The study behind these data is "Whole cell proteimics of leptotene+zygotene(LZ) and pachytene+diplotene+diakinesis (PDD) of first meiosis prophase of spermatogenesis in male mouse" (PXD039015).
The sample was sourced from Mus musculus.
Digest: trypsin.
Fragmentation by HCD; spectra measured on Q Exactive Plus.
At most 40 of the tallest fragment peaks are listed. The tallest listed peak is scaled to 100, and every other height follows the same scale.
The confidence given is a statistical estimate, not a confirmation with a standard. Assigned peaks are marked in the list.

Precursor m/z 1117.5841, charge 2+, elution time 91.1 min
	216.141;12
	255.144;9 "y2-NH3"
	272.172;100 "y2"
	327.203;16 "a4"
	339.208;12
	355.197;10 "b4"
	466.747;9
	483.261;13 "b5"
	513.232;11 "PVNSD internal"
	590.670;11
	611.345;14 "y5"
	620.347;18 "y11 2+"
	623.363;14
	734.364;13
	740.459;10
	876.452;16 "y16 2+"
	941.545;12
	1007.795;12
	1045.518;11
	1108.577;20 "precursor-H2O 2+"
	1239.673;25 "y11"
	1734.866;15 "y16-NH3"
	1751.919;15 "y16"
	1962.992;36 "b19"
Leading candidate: SGPLQPVNSDSALNSRPLEPR, probability 90%
Modifications: none; Protein: Rac GTPase-activating protein 1 (Racgap1, Q9WVM1); Protein positions: 250-270; Protein's organism: Mus musculus